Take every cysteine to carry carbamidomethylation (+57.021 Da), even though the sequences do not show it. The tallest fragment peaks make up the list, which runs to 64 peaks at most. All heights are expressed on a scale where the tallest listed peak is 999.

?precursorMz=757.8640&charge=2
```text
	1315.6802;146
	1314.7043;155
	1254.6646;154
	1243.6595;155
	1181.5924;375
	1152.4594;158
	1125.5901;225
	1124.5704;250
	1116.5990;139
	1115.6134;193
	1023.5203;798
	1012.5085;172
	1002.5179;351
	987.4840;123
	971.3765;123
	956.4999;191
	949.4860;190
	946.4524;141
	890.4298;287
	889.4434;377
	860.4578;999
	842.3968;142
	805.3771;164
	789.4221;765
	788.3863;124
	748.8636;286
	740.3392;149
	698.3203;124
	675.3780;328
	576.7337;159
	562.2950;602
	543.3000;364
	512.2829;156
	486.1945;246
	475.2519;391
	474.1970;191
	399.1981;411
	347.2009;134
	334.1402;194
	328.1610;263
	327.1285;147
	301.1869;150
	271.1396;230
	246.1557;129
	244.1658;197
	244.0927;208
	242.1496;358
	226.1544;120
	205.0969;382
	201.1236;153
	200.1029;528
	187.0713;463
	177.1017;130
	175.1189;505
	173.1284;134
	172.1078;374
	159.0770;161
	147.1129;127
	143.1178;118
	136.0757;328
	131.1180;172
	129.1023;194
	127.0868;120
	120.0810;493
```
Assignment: FGEGTYANLSQTAR
Match probability: 0.99
Runners-up: none
Elemental formula: C65H99N19O23
Explained intensity: 48%
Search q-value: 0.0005
Peptide ends: one end was not made by the enzyme
What each peak is:
```text
	1315.6802;146 <n/a>
	1314.7043;155 <n/a>
	1254.6646;154 <n/a>
	1243.6595;155 <n/a>
	1181.5924;375 <y11>
	1152.4594;158 <n/a>
	1125.5901;225 <n/a>
	1124.5704;250 <y10>
	1116.5990;139 <n/a>
	1115.6134;193 <n/a>
	1023.5203;798 <y9>
	1012.5085;172 <n/a>
	1002.5179;351 <n/a>
	987.4840;123 <n/a>
	971.3765;123 <n/a>
	956.4999;191 <n/a>
	949.4860;190 <n/a>
	946.4524;141 <n/a>
	890.4298;287 <n/a>
	889.4434;377 <n/a>
	860.4578;999 <y8>
	842.3968;142 <n/a>
	805.3771;164 <n/a>
	789.4221;765 <y7>
	788.3863;124 <n/a>
	748.8636;286 <precursor-H2O(2+)>
	740.3392;149 <n/a>
	698.3203;124 <n/a>
	675.3780;328 <y6>
	576.7337;159 <n/a>
	562.2950;602 <y5>
	543.3000;364 <n/a>
	512.2829;156 <n/a>
	486.1945;246 <n/a>
	475.2519;391 <n/a>
	474.1970;191 <b5-H2O>
	399.1981;411 <n/a>
	347.2009;134 <y3>
	334.1402;194 <b3>
	328.1610;263 <n/a>
	327.1285;147 <n/a>
	301.1869;150 <n/a>
	271.1396;230 <n/a>
	246.1557;129 <y2>
	244.1658;197 <n/a>
	244.0927;208 <internal GEG>
	242.1496;358 <n/a>
	226.1544;120 <n/a>
	205.0969;382 <b2>
	201.1236;153 <internal LS>
	200.1029;528 <n/a>
	187.0713;463 <internal GE>
	177.1017;130 <a2>
	175.1189;505 <y1>
	173.1284;134 <internal LS-CO>
	172.1078;374 <n/a>
	159.0770;161 <internal GT>
	147.1129;127 <n/a>
	143.1178;118 <n/a>
	136.0757;328 <Imm-Y>
	131.1180;172 <n/a>
	129.1023;194 <n/a>
	127.0868;120 <n/a>
	120.0810;493 <Imm-F>
```

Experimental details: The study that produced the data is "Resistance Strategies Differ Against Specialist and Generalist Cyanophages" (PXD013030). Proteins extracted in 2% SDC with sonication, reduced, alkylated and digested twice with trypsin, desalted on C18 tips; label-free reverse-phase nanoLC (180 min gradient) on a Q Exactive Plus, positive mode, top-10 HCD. Experimental condition: organism: Synechococcus; treatment: cyanophage infection. Enzyme used for proteolysis: trypsin. Fragmented by HCD.